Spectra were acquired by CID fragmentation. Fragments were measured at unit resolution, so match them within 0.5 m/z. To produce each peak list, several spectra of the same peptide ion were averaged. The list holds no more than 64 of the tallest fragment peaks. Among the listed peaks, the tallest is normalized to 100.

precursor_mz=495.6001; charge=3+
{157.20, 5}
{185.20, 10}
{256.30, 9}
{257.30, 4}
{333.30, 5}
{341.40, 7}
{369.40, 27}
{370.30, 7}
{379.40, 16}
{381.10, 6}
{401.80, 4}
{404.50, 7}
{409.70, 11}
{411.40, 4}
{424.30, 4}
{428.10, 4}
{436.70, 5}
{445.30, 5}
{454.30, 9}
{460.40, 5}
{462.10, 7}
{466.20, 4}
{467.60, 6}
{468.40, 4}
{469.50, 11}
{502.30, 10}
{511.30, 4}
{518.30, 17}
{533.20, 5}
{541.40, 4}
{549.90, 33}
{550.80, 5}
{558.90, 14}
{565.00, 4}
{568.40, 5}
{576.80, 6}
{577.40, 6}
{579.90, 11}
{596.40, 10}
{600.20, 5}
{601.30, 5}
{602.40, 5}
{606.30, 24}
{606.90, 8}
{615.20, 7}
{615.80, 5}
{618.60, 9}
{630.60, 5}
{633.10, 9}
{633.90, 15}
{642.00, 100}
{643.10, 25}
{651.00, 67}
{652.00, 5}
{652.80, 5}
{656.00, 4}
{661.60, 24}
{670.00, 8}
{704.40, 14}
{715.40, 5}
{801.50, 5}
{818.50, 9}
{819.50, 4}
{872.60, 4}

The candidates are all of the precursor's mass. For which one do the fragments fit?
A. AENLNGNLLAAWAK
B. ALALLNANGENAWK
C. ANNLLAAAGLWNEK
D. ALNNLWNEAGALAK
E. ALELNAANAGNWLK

(B)
Tally of matched b and y ions: 3 for A, 15 for B, 1 for C, 3 for D and 4 for E.

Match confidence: confident
Assigned peaks:
m/z 157.20: a2
m/z 185.20: b2
m/z 256.30: b3
m/z 333.30: y2
m/z 369.40: b4
m/z 370.30: b4 iso1
m/z 409.70: y7++
m/z 445.30: y8++
m/z 502.30: y9++
m/z 518.30: y4
m/z 541.40: b11++
m/z 549.90: y10-H2O++
m/z 558.90: y10++
m/z 596.40: b6
m/z 642.00: y12-H2O++
m/z 651.00: y12++
m/z 670.00: b13++
m/z 704.40: y6
m/z 818.50: y7
m/z 819.50: y7 iso1